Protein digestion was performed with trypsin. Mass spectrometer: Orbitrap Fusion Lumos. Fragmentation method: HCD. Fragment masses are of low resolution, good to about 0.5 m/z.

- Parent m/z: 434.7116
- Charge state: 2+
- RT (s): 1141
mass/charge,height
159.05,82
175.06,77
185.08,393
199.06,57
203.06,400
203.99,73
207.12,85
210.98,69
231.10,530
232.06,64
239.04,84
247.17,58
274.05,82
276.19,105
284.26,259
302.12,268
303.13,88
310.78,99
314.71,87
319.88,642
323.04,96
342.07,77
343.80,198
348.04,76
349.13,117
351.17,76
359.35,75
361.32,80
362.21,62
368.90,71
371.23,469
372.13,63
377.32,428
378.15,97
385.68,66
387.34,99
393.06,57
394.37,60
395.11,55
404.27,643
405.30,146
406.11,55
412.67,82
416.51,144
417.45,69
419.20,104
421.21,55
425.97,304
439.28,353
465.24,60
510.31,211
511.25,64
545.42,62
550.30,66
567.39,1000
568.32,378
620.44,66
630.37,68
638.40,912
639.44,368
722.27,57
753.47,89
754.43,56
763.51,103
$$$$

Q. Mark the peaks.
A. 203.06 -> a2; 231.10 -> b2; 274.05 -> a3; 284.26 -> y4^2 or b3-18; 302.12 -> b3; 319.88 -> y5^2; 377.32 -> y6^2; 387.34 -> y3-17; 404.27 -> y3; 405.30 -> y3 13C; 425.97 -> p-18^2; 465.24 -> b4; 550.30 -> y4-17; 567.39 -> y4; 568.32 -> y4 13C; 620.44 -> y5-18; 638.40 -> y5; 639.44 -> y5 13C; 722.27 -> b6; 753.47 -> y6; 754.43 -> y6 13C

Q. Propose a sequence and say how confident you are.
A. DDAYTRK, probability 0.99